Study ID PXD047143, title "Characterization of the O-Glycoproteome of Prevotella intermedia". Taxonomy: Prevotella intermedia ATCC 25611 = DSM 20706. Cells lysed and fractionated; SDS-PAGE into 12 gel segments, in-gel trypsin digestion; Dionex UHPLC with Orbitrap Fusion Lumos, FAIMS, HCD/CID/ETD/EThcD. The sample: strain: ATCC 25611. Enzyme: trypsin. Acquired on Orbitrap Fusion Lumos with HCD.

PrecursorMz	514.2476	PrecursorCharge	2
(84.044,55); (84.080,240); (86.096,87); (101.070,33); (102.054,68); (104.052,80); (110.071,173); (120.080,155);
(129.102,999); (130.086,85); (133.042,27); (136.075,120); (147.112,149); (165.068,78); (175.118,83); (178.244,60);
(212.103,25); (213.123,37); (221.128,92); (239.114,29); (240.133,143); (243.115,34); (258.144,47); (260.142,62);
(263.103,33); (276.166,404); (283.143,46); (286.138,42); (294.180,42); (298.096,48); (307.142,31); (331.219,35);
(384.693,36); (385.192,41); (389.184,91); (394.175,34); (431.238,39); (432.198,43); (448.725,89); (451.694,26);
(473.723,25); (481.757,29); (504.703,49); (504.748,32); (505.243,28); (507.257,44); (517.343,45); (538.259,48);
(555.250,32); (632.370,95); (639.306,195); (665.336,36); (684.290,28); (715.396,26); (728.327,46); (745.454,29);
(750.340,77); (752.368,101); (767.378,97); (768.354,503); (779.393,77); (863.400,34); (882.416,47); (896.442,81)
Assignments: 84.044 is imm(E-H2O); 84.080 is imm(K-NH3); 102.054 is imm(E); 104.052 is imm(M); 120.080 is imm(F); 175.118 is y1; 243.115 is b2-NH3; 260.142 is b2; 276.166 is y2; 389.184 is b3; 448.725 is y7 2+; 505.243 is precursor-H2O 2+; 538.259 is y4; 639.306 is y5; 750.340 is y6-H2O; 768.354 is y6; 896.442 is y7
Possible identities: {"MKETFDTR": "confident"}
Calculated mass: 1026.4804 Da
Error: +0.2 ppm
Share of listed intensity explained: 39%
Cleavages seen: 6 of 7
Observed mass: 1026.481 Da
Order taken from the database: F5-D6
Looks chimeric with: HTSTQENIDTLKR (3+), giving 239.114 is b2; 517.343 is y4; 555.250 is b5; 632.370 is y5; 684.290 is b6; 745.454 is y6